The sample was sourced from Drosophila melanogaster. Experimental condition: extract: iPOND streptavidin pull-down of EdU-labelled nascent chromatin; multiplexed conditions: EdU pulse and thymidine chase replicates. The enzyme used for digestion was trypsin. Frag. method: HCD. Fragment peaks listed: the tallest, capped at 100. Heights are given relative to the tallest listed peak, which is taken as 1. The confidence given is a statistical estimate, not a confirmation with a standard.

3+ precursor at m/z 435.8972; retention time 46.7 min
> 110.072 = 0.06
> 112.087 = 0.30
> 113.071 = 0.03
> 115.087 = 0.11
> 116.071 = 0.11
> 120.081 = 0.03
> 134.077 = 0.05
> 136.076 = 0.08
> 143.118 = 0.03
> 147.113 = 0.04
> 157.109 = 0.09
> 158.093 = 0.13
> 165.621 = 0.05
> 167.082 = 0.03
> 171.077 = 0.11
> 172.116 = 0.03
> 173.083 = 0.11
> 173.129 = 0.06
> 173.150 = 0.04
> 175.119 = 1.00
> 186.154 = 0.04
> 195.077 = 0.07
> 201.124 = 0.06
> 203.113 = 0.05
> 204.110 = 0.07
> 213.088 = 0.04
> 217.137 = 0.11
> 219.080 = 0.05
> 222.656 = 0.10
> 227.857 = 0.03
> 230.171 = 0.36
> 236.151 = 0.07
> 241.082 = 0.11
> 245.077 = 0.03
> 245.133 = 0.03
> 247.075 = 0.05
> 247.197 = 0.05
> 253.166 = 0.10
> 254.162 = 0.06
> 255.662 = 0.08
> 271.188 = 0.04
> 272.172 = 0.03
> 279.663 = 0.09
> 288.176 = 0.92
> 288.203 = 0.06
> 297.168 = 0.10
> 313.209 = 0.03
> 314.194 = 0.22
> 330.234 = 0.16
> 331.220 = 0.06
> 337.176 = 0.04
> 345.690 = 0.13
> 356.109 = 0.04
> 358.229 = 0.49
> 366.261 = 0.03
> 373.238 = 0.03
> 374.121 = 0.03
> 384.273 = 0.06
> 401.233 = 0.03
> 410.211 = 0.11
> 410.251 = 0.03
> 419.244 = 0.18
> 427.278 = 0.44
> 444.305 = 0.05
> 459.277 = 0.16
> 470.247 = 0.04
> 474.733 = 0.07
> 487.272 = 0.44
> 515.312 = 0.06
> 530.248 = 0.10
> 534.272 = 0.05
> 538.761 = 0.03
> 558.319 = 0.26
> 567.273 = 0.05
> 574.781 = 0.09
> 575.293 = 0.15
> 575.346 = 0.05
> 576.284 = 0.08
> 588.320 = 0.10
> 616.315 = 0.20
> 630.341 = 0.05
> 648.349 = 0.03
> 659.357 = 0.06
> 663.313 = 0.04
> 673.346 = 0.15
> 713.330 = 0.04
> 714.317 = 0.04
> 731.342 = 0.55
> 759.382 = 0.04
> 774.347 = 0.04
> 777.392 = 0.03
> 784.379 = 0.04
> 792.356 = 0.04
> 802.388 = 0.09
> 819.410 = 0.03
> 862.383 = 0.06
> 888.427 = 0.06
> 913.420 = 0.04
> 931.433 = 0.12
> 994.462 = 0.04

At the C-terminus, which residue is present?
R = arginine.

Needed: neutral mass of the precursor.
First m/z − 1.00728, then × 3: 1304.670 Da.

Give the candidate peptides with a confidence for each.
(+229.16)-QEEDMLRR
Estimated confidence: 0.99
Close rivals: none

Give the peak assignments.
175.119 y1; 331.220 y2; 444.305 y3; 222.656 y3(2+); 575.346 y4; 288.176 y4(2+); 345.690 y5(2+); 819.410 y6; 410.211 y6(2+); 474.733 y7(2+); 358.229 b1; 487.272 b2; 616.315 b3; 731.342 b4; 862.383 b5; 157.109 y1-H2O; 158.093 y1-NH3; 313.209 y2-H2O; 314.194 y2-NH3; 427.278 y3-NH3; 558.319 y4-NH3; 279.663 y4-NH3(2+); 673.346 y5-NH3; 337.176 y5-NH3(2+); 802.388 y6-NH3; 931.433 y7-NH3; 470.247 b2-NH3; 713.330 b4-H2O; 714.317 b4-NH3; 330.234 a1; 459.277 a2; 588.320 a3; 217.137 int ML-CO; 219.080 int DM-CO; 245.077 int ED; 245.133 int ML; 247.075 int DM; 356.109 int EED-H2O; 374.121 int EED; 401.233 int MLR; 112.087 imm(R-NH3); 230.171 whole tag

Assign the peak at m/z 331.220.
That peak, m/z 331.220, is y2: the last 2 residues (RR), charge 1+.

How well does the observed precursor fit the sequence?
The m/z calculates to 435.8976, so the error is -0.9 ppm.

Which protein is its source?
Protein no-on-transient A (nonA, Q04047), residues 591 to 598 (other genes whose proteins hold it: 1).